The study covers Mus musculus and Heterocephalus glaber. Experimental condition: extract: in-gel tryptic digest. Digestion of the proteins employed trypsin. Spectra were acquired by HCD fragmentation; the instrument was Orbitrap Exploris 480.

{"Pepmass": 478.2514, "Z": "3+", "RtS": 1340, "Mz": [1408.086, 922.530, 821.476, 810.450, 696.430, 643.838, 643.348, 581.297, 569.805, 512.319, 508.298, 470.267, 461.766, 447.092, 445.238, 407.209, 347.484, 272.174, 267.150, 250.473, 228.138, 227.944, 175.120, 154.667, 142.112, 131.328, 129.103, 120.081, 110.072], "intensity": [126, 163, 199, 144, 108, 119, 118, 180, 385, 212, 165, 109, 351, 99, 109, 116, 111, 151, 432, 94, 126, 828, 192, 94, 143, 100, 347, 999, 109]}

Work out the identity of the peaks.
110.07 [immonium H]; 120.08 [immonium F]; 175.12 [y1]; 267.15 [a2]; 272.17 [y2]; 461.77 [y9²⁺]; 508.30 [y4]; 569.81 [y11²⁺]; 581.30 [b11²⁺]; 643.35 [y12²⁺]; 821.48 [y8]; 922.53 [y9]

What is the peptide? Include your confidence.
  FFSETGAGKHVPR: firm, 99%

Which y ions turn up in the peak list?
y1, y2, y4, y8, y9, y11 and y12.

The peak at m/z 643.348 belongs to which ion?
The ion y12²⁺ accounts for m/z 643.348: the last 12 residues (FSETGAGKHVPR), charge 2+.

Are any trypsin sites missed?
1 found, after K9.

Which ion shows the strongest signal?
The ion immonium F gives the peak at m/z 120.081; it corresponds to the immonium ion of phenylalanine.